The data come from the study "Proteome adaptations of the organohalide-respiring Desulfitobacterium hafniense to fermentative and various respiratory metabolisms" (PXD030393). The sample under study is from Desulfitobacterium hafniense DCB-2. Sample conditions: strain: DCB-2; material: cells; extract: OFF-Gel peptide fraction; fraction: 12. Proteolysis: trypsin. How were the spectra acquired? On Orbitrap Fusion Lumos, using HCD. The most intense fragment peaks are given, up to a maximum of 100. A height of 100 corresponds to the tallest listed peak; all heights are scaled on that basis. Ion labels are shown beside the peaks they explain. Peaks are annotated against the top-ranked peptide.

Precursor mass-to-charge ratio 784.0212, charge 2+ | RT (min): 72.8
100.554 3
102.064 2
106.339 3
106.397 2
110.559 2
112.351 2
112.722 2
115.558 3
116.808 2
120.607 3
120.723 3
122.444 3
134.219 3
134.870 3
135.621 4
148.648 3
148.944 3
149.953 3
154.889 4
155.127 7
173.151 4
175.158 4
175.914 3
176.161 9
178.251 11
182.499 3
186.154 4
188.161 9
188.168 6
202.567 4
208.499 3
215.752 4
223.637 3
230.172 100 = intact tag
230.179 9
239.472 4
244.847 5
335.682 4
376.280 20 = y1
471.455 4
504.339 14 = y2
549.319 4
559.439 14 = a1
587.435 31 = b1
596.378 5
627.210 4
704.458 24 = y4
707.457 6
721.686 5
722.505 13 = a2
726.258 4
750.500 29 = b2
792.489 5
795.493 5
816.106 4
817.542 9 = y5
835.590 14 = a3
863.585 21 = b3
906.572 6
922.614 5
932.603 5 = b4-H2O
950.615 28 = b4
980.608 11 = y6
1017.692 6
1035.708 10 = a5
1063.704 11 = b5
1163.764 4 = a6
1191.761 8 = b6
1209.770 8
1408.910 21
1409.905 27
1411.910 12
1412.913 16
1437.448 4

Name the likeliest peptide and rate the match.
[TMT6plex]-K[TMT6plex]YISIQK[TMT6plex]
Certainty: 99%
Next best: n/a

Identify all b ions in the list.
b1, b2, b3, b4, b5 and b6.